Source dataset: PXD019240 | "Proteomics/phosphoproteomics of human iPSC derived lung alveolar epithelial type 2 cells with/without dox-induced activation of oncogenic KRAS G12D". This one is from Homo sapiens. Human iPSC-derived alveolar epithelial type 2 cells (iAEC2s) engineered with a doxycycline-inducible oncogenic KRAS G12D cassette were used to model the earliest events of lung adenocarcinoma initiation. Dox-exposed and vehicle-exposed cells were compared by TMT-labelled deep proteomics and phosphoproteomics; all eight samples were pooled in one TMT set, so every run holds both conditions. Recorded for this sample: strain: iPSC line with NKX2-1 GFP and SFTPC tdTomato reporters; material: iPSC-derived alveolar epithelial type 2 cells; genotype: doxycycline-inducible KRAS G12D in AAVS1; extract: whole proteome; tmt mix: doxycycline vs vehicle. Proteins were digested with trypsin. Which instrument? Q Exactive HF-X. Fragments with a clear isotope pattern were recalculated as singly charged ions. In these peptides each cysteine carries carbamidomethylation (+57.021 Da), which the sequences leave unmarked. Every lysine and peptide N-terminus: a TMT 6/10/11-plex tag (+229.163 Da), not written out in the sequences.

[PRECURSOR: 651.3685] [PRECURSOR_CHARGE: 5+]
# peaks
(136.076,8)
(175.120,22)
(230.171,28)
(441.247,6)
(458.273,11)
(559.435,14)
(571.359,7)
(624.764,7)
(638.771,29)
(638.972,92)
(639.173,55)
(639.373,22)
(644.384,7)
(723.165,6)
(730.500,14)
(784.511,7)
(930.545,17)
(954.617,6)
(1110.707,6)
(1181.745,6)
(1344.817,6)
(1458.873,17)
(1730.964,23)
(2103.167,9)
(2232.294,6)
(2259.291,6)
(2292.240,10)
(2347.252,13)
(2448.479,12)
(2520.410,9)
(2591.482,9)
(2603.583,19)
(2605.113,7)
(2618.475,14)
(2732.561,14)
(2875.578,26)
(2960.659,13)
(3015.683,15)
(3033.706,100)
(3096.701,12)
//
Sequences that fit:
1. KM[+15.9949]NLGVGAYRDDNGKPYVLPSVR | 0.90
Elemental formula: C136[13C]12H241N36[15N]3O40S | Theoretical neutral mass: 3251.8057 Da | Mass error: +0.1 ppm | Share of listed intensity explained: 34% | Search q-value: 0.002 | Taxon: Homo sapiens | Measured neutral mass: 3251.806 Da
Peak assignments:
  136.08 immonium Y
  175.12 y1+
  230.17 intact tag
  441.25 y4-NH3+
  458.27 y4+
  559.44 a1+
  571.36 y5+
  784.51 b3-CH4SO+
  930.55 y8+
  954.62 b5-CH4SO+
  1110.71 b7-CH4SO+
  1181.75 b8-CH4SO+
  1344.82 y10+
  1458.87 y11+
  1730.96 b12-CH4SO+
  2259.29 b15-CH4SO+
  2292.24 y19+
  2618.48 b18-CH4SO+
  2875.58 b20-NH3+